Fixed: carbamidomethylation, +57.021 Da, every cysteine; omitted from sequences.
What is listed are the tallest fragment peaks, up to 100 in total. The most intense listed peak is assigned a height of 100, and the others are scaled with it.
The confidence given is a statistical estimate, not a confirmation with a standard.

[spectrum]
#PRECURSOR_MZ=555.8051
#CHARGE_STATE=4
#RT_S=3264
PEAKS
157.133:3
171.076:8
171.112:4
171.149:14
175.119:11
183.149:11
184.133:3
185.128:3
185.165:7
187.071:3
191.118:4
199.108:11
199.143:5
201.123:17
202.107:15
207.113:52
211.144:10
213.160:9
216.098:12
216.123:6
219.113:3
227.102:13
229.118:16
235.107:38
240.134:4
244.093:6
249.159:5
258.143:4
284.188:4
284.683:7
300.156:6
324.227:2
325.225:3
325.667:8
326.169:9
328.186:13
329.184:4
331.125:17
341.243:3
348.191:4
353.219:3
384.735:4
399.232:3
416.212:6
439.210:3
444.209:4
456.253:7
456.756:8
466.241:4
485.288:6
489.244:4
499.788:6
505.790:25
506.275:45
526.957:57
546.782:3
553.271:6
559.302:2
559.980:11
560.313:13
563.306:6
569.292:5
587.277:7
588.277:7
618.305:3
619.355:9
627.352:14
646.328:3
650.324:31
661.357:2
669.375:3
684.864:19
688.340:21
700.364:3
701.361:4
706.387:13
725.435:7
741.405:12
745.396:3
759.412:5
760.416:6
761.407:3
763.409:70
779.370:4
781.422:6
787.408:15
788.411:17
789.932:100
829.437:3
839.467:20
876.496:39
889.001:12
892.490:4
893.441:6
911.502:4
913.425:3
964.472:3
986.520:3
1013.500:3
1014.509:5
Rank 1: SGADIVVPLDKDERPPSVVAR 99%
PTMs: none; Molecular formula: C96H162N28O32; Theoretical neutral mass: 2219.1910 Da; Bonds covered: 12 of 20; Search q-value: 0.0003; Taxon: Ectocarpus siliculosus; Observed mass: 2219.191 Da; Order not shown by the fragments: S1-A3, E13-R14, P15-A20
Peaks accounted for:
mz,ion
789.932,y14++
526.957,y14+++
505.790,y9++
839.467,y15++
684.864,y12++
788.411,b15-NH3++
331.125,b4
627.352,y11++
328.186,int. DIV
560.313,y15+++ 13C
889.001,y16++
216.098,b3
741.405,y13++
559.980,y15+++
175.119,y1
326.169,int. PLD
725.435,y7
781.422,y14-NH3++
244.093,int. GAD
563.306,y10++
416.212,a5
300.156,int. ADI
569.292,int. PLDKD
444.209,b5
Likely interfering peptide: AYLGSLPAYR/2 at m/z 555.80, with b2 235.107, b3 348.191, y4 506.275, y5 619.355, y6 706.387, y7 763.409, y8 876.496

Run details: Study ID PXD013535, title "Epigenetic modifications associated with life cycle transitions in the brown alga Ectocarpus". The biological source of the sample is Ectocarpus siliculosus. Sample conditions: strain: Ec32; material: histones from isolated nuclei; extract: acid-extracted histones, SDS-PAGE gel band, protease digest. The protease used was trypsin. Instrument: Q Exactive HF-X; fragmentation: HCD.